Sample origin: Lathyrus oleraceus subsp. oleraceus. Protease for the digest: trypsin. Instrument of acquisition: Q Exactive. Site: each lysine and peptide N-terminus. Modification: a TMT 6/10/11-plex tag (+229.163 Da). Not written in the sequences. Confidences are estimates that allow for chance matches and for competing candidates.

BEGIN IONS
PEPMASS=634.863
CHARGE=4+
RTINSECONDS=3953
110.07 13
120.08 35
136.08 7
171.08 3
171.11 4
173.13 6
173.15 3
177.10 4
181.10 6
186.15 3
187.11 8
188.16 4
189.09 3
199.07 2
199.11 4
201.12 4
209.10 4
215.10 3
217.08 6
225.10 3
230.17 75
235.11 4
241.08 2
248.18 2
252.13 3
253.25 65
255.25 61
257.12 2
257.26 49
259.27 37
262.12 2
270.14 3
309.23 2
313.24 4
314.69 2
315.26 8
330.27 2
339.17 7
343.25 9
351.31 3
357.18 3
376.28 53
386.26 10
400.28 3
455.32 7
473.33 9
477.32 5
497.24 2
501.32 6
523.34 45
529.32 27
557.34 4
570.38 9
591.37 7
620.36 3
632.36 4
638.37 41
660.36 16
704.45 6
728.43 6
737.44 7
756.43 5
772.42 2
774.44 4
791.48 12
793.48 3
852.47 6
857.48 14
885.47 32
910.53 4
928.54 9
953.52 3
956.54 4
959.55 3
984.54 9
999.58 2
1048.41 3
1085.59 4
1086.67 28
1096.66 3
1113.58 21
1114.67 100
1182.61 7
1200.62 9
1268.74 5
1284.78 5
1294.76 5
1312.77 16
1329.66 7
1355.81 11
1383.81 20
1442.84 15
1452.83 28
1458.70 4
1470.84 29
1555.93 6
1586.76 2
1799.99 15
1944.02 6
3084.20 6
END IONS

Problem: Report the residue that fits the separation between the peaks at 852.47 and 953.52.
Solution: The two peaks differ by 101.05; this matches threonine (T), residue mass 101.05.

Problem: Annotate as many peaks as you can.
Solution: 376.28 [y1] | 523.34 [y2] | 638.37 [y3] | 737.44 [y4] | 852.47 [y5] | 953.52 [y6] | 343.25 [b1] | 400.28 [b2] | 529.32 [b3] | 660.36 [b4] | 1114.67 [b6] | 1312.77 [b8] | 1383.81 [b9] | 1470.84 [b10] | 1799.99 [b13] | 620.36 [y3-H2O] | 1096.66 [b6-H2O] | 1294.76 [b8-H2O] | 1452.83 [b10-H2O] | 315.26 [a1] | 501.32 [a3] | 632.36 [a4] | 1086.67 [a6] | 1284.78 [a8] | 1355.81 [a9] | 1442.84 [a10] | 252.13 [internal PTA-H2O] | 270.14 [internal PTA] | 357.18 [internal PTAS] | 120.08 [immonium F] | 230.17 [intact tag]

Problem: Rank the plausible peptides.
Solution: IGEMPKPTASITDVDFK
Assignment confidence: 99%

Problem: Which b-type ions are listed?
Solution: b1, b2, b3, b4, b6, b8, b9, b10 and b13.

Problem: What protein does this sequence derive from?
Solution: Water stress and hypersensitive response domain-containing protein (KIW84_033486, A0A9D4XVY5, Pisum sativum), residues 146 to 162.

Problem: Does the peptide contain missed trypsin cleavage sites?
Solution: Missed cleavages: none.

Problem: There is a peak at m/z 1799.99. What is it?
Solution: What appears at m/z 1799.99 is b13, namely the first 13 residues (IGEMPKPTASITD), charge 1+.